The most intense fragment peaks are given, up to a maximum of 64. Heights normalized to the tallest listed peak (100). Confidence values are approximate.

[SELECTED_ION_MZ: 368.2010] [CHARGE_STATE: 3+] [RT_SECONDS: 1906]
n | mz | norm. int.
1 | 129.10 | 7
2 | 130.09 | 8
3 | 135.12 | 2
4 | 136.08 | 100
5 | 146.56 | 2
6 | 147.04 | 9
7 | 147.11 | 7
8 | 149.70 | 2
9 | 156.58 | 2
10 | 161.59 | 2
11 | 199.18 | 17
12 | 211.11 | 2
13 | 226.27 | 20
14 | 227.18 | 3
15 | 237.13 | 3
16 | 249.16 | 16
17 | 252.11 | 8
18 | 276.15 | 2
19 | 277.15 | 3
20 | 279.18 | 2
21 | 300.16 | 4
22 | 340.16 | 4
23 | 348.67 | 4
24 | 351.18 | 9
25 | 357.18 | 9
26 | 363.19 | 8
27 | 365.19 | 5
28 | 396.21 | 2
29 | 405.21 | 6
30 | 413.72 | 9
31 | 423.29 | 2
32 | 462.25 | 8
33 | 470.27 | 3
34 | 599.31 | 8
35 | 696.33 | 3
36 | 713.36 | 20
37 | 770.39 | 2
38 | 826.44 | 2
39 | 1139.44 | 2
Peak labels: 129.10 y(1)-H2O; 130.09 y(1)-NH3; 136.08 imm Y; 147.11 y(1); 199.18 internal-LI-CO; 227.18 internal-LI; 237.13 internal-HV; 249.16 a(2); 252.11 internal-NH; 276.15 y(2); 277.15 b(2); 300.16 y(5) 2+; 348.67 y(6)-NH3 2+; 351.18 internal-NHV; 357.18 y(6) 2+; 363.19 y(3); 365.19 internal-INH; 405.21 y(7)-NH3 2+; 413.72 y(7) 2+; 462.25 y(4); 470.27 y(8) 2+; 599.31 y(5); 696.33 y(6)-NH3; 713.36 y(6); 826.44 y(7)
Plausible peptides:
1. YLINHVSEK - almost certain
Molecular formula: C50H79N13O15
Share of listed intensity explained: 84%
Protein: ATP synthase subunit alpha (atpA, Q96550)
Location: 64-72
Organism: Chlamydomonas reinhardtii
Measured neutral mass: 1101.581 Da
Order taken from the database: none

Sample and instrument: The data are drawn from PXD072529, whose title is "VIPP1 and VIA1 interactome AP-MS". Species listed for the study: Synechocystis sp. PCC 6803 and Chlamydomonas reinhardtii. Sample details: extract: co-immunoprecipitation eluate, in-gel trypsin digest. Protease: trypsin. These are HCD spectra.